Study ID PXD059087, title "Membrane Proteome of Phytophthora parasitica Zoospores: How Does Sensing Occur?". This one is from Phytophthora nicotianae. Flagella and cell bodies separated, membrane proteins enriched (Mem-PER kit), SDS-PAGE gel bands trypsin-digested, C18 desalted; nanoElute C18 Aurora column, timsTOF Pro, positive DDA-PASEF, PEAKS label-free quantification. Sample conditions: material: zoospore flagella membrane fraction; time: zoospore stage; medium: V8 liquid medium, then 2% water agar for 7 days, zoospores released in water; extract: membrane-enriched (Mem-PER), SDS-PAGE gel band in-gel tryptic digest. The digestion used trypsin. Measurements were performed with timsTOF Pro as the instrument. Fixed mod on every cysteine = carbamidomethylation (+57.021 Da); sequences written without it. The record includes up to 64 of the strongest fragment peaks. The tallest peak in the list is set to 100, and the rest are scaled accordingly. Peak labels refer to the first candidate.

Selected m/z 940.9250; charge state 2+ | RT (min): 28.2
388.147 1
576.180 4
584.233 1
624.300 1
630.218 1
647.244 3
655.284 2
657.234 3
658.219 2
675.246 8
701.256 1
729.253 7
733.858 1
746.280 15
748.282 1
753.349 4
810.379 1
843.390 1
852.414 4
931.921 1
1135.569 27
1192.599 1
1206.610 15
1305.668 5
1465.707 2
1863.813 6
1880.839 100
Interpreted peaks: y5 624.30 | y6 +E 753.35 | y7 +V 852.41 | y10 +PSV 1135.57 | y11 +A 1206.61 | y12 +V 1305.67 | y13 +C 1465.71 | b5 576.18 | b6 +V 675.25 | b7 +A 746.28 | b6-H2O 657.23 | b6-NH3 658.22 | b7-NH3 729.25 | a6 647.24 | precursor-H2O²⁺ 931.92 | precursor 1880.84
Interpretation: NDGECVAPSVVENFESK (90%)
Modifications: only the fixed ones; Elemental formula: C78H121N21O31S; Theoretical neutral mass: 1879.8258 Da; Mass error: +5.1 ppm; Bond coverage: 7 of 16; Neutral mass: 1879.835 Da; Stretches of unproven order: N1-E4, P8-V10, N13-K17